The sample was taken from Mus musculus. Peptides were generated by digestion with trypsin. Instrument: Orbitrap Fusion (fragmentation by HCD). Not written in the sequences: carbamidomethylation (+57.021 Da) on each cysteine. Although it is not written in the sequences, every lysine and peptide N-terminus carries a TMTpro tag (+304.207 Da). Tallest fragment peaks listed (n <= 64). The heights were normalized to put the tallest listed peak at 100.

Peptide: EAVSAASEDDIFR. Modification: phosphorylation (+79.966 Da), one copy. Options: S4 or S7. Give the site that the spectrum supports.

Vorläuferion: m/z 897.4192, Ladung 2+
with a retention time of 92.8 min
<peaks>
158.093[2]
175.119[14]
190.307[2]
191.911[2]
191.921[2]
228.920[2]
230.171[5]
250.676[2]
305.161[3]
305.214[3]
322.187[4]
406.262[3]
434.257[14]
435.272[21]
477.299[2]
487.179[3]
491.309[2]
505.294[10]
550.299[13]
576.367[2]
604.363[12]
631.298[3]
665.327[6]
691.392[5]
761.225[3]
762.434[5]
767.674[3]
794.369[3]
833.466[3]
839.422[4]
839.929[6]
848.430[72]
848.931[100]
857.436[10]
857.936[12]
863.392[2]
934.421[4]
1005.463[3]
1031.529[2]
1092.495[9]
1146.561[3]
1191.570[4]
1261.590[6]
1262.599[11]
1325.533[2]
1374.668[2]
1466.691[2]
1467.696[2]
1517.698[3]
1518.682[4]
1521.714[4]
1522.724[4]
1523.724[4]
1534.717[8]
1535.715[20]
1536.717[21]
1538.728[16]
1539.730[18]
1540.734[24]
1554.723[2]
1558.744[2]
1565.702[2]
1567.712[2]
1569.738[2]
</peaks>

Assigned site S7: EAVSAAS(+79.97)EDDIFR. b4 at 691.392, b5 at 762.434 and b6 at 833.466: consistent with S7, not with S4.

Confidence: 0.99
Peak annotations: 175.119 = y1 | 322.187 = y2 | 435.272 = y3 | 550.299 = y4 | 665.327 = y5 | 794.369 = y6 | 434.257 = b1 | 505.294 = b2 | 604.363 = b3 | 691.392 = b4 | 762.434 = b5 | 833.466 = b6 | 158.093 = y1-NH3 | 305.161 = y2-NH3 | 863.392 = y7-H3PO4 | 934.421 = y8-H3PO4 | 1005.463 = y9-H3PO4 | 1092.495 = y10-H3PO4 | 1191.570 = y11-H3PO4 | 1262.599 = y12-H3PO4 | 1031.529 = b8-H3PO4 | 1146.561 = b9-H3PO4 | 1261.590 = b10-H3PO4 | 1374.668 = b11-H3PO4 | 406.262 = a1 | 477.299 = a2 | 576.367 = a3 | 848.430 = parent-H3PO4 2+ | 305.214 = intact tag | 848.931 = parent-H3PO4 2+ isotope